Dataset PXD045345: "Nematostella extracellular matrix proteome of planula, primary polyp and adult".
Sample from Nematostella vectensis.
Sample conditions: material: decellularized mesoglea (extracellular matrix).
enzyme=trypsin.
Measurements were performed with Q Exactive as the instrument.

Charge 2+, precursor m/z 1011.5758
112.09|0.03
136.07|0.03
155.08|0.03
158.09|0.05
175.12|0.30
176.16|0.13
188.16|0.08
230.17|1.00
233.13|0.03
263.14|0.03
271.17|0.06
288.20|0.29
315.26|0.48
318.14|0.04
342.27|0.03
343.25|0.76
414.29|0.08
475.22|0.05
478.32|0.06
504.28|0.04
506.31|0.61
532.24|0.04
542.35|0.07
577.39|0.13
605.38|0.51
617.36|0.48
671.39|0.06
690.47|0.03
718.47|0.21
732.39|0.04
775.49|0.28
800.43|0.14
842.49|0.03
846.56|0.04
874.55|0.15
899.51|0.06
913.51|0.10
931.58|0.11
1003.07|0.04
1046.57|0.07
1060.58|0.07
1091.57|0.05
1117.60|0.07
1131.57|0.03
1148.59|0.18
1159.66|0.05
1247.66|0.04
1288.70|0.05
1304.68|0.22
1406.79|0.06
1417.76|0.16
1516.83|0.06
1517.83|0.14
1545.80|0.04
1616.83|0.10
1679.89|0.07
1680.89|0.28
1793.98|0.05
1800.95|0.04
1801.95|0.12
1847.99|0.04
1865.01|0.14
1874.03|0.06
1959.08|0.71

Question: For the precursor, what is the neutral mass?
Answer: That works out to 2021.137 Da: (m/z − 1.00728) × 2.

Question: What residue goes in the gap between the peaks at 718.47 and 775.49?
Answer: Subtraction gives 57.02, which matches the residue mass of glycine (G) (57.02).

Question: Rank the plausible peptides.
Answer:
* (tmt)-IYVIGVGPYVDISELR [near certain]

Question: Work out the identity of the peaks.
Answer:
112.09  immonium R-NH3
136.07  immonium Y
155.08  GP internal
158.09  y(1)-NH3+
175.12  y(1)+
230.17  whole tag
263.14  YV internal
271.17  y(2)-NH3+
288.20  y(2)+
315.26  a(1)+
318.14  GPY internal
343.25  b(1)+
475.22  PYVD internal
478.32  a(2)+
504.28  y(4)+
506.31  b(2)+
577.39  a(3)+
605.38  b(3)+
617.36  y(5)+
690.47  a(4)+
718.47  b(4)+
732.39  y(6)+
775.49  b(5)+
846.56  a(6)+
874.55  b(6)+
931.58  b(7)+
1091.57  y(9)+
1148.59  y(10)+
1247.66  y(11)+
1304.68  y(12)+
1417.76  y(13)+
1516.83  y(14)+
1679.89  y(15)+